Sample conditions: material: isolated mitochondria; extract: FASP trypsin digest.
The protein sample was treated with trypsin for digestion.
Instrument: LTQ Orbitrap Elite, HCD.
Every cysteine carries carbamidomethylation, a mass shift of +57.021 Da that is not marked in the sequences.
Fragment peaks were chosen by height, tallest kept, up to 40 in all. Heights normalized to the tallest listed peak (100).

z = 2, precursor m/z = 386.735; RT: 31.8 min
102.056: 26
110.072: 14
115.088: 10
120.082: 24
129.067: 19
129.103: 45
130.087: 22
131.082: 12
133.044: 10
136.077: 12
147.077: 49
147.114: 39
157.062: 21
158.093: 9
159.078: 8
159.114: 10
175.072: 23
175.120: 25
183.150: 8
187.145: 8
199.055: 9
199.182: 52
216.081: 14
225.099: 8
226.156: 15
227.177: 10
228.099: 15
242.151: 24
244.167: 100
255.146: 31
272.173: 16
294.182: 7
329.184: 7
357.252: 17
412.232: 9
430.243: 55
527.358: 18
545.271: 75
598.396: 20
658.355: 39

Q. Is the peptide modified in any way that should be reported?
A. Modifications to report: none.

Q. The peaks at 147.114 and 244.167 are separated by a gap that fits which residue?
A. The match is proline (P): gap 97.053, residue mass 97.053.

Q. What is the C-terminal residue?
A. K, that is, lysine.

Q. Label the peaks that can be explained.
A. y1 +K (147.11), y2 +P (244.17), y3 +L (357.25), y5 +AV (527.36), y6 +A (598.40), b2 +SS (175.07), y1-H2O (129.10), y1-NH3 (130.09), y2-H2O (226.16), b2-H2O (157.06), b3-H2O (228.10), a2 (147.08), int AAV (242.15), int SAAV (329.18)

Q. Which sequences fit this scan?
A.
#1 SSAAVLPK (0.99)

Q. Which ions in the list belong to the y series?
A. y1, y2, y3, y5 and y6.

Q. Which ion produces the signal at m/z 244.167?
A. The m/z 244.167 peak is y2, meaning the last 2 residues (PK), charge 1+.

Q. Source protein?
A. CAAX prenyl protease (STE24, A0A1D8PL01), residues 109 to 116.